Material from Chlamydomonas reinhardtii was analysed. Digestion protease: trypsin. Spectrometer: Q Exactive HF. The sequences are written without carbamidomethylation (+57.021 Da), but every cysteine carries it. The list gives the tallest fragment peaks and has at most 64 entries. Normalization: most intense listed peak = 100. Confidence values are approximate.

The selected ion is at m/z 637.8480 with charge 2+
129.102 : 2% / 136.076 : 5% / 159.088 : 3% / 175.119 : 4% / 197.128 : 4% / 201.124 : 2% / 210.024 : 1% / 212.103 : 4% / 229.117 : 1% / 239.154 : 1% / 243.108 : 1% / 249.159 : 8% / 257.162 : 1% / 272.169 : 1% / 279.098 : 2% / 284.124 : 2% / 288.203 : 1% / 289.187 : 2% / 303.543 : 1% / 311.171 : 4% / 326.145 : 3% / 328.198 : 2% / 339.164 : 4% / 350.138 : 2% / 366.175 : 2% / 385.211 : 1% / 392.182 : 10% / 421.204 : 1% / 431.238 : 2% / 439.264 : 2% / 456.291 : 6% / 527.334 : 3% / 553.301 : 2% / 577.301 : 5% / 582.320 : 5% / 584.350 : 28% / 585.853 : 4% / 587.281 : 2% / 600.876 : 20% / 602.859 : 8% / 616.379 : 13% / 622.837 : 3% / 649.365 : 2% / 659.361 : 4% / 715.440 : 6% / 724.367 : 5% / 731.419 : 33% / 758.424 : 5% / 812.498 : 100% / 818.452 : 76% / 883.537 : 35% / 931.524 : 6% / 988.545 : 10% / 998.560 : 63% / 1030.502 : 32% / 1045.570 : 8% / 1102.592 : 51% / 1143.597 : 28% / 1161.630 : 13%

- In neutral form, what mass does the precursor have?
  1273.681 Da, from (m/z − 1.00728) × 2.

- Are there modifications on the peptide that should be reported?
  No.

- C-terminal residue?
  Arginine, symbol R.

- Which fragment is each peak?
  818.45 (y8); 1102.59 (y12); 731.42 (y7); 584.35 (y6); 988.55 (y10); 1045.57 (y11); 456.29 (y4); 931.52 (y9); 212.10 (b3-H2O); 175.12 (y1); 527.33 (y5); 326.15 (b5-H2O); 439.26 (y4-NH3); 243.11 (AGGG internal); 288.20 (y2)

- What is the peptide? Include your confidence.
  TAGGGLSFGAPALR
Reliability: 99%
Alternative assignments: nothing close
Likely also present: IYDAPVGGTLLR (2+, m/z 637.86): 392.18 (b3); 616.38 (y6); 715.44 (y7); 812.50 (y8); 883.54 (y9); 998.56 (y10); 1161.63 (y11)